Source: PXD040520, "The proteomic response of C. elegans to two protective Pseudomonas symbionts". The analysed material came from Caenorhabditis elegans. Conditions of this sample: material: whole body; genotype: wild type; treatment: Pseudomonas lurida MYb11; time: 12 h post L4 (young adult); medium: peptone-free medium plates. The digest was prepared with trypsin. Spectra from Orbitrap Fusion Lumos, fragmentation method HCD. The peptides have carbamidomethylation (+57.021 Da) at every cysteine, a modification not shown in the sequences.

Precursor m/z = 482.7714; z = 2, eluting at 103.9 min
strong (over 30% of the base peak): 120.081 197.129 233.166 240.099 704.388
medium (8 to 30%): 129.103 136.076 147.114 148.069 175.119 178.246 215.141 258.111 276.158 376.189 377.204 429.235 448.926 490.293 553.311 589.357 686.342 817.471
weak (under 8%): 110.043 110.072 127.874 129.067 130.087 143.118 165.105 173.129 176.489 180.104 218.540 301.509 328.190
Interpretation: FLDVITEK, almost certain, 99%
Modified residues: none
Intensity explained: 68%
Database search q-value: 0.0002
Measured neutral mass: 963.528 Da
Peak annotations: [(120.081, "immonium F"), (129.103, "y1-18"), (130.087, "y1-17"), (147.114, "y1"), (197.129, "internal-IT-18"), (215.141, "internal-IT"), (233.166, "a2"), (276.158, "y2"), (328.190, "internal-LDV"), (376.189, "b3"), (377.204, "y3"), (429.235, "internal-DVIT"), (490.293, "y4"), (589.357, "y5"), (704.388, "y6"), (817.471, "y7")]